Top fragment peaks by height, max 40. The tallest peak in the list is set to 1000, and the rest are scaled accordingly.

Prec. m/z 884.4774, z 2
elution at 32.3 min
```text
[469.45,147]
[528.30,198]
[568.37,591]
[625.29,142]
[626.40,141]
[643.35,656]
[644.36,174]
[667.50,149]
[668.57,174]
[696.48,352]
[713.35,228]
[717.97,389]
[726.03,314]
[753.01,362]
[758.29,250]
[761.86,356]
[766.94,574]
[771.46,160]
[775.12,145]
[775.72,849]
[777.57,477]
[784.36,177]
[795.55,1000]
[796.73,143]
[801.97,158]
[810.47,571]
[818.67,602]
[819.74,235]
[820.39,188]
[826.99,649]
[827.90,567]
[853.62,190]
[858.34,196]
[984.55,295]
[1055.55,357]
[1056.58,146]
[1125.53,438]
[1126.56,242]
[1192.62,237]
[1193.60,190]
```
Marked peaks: y(7) 713.35 | y(8) 784.36 | y(11) 1125.53 | y(15) 2+ 826.99 | b(4) 528.30 | b(5) 643.35 | b(6) 771.46 | b(8) 984.55 | b(9) 1055.55 | b(10) 1192.62 | b(13) 2+ 726.03 | b(5)-H2O 625.29 | b(5) M+1 644.36 | b(9) M+1 1056.58 | y(11) M+1 1126.56 | b(10) M+1 1193.60
What it could be: {"DRKKDKNVAHSGNVSL": "99%"}
PTMs: none; Calculated mass: 1766.9387 Da; Matched intensity: 34%; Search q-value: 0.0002; Source protein: Large ribosomal subunit protein uL11A (rpl1201, P0CT83); Protein positions: 91-106; Organism: Schizosaccharomyces pombe; Neutral mass: 1766.940 Da; Residues the ladder does not order: R2-K4, N7-V8, S11-N13, V14-L16

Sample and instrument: Organism of origin: Schizosaccharomyces pombe OY26. Experimental condition: strain: oy26; material: whole cell lysate; extract: in-gel digest with AspN. Proteolysis: Asp-N. The instrument was LTQ Orbitrap Elite, and the fragmentation method was CID. Low-resolution MS/MS; allow 0.5 m/z on fragment masses.